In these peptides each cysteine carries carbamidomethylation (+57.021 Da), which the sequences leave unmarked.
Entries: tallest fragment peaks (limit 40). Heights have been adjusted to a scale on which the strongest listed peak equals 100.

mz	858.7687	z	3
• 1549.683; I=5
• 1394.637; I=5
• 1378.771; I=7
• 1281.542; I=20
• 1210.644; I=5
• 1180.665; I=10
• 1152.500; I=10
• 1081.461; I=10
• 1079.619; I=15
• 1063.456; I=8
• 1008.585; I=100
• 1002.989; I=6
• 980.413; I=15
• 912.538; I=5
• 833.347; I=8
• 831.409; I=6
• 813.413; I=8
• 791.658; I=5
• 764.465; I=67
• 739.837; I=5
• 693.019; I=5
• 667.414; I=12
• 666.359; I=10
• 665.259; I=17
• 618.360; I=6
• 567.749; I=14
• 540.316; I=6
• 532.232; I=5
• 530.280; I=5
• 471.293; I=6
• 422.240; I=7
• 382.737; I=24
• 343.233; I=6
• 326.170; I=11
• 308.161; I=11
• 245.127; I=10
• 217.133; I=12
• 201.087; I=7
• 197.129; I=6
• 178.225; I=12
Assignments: 343.233 y3 +PVK, 471.293 y5 +GA, 667.414 y7 +PV, 764.465 y8 +P, 382.737 y8 2+, 1008.585 y10 +PF, 1079.619 y11 +A, 540.316 y11 2+, 1180.665 y12 +T, 665.259 b6, 833.347 b8 +PA, 980.413 b9 +F, 1081.461 b10 +T, 1152.500 b11 +A, 1281.542 b12 +E, 1394.637 b13 +L, 1063.456 b10-H2O, 197.129 PV internal, 201.087 AE internal, 217.133 PF-CO internal, 245.127 PF internal, 422.240 PPVGA internal
Ranking:
1. GPAYEM[+15.9949]PAFTAELTAPFPPVGAPVK	70%
2. GP[+15.9949]AYEMPAFTAELTAPFPPVGAPVK	25%
Same sequence; the site is what is uncertain.
Protein match: Collagen alpha-1(VIII) chain (COL8A1, P27658)
Protein positions: 610-634

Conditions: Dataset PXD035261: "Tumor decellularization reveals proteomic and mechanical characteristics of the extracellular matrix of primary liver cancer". Species sampled: Homo sapiens. The enzyme used for digestion was trypsin. Tandem mass spectra were obtained on Orbitrap Fusion Lumos by means of HCD fragmentation.